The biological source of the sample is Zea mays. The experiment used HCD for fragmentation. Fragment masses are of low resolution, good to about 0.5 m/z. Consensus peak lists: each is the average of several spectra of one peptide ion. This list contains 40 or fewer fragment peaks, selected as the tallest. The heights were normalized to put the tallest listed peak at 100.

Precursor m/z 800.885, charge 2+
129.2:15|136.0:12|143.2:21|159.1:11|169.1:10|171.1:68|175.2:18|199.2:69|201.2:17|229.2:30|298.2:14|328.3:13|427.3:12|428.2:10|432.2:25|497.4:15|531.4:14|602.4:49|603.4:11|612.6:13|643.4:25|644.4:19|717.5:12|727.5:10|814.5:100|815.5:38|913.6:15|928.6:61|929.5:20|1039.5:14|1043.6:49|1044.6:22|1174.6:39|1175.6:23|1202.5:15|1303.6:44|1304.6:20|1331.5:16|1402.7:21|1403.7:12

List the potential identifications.
VVVEMDNPDAVQER
Assignment confidence: very strong
Also possible: nothing close

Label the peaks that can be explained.
175.2 (y1 +R); 432.2 (y3 +QE); 531.4 (y4 +V); 602.4 (y5 +A); 717.5 (y6 +D); 814.5 (y7 +P); 928.6 (y8 +N); 1043.6 (y9 +D); 1174.6 (y10 +M); 1303.6 (y11 +E); 1402.7 (y12 +V); 199.2 (b2 +VV); 298.2 (b3 +V); 427.3 (b4 +E); 643.4 (y11-H2O^2); 171.1 (a2); 603.4 (y5 M+1); 815.5 (y7 M+1); 929.5 (y8 M+1); 1044.6 (y9 M+1); 1175.6 (y10 M+1); 1304.6 (y11 M+1); 1403.7 (y12 M+1)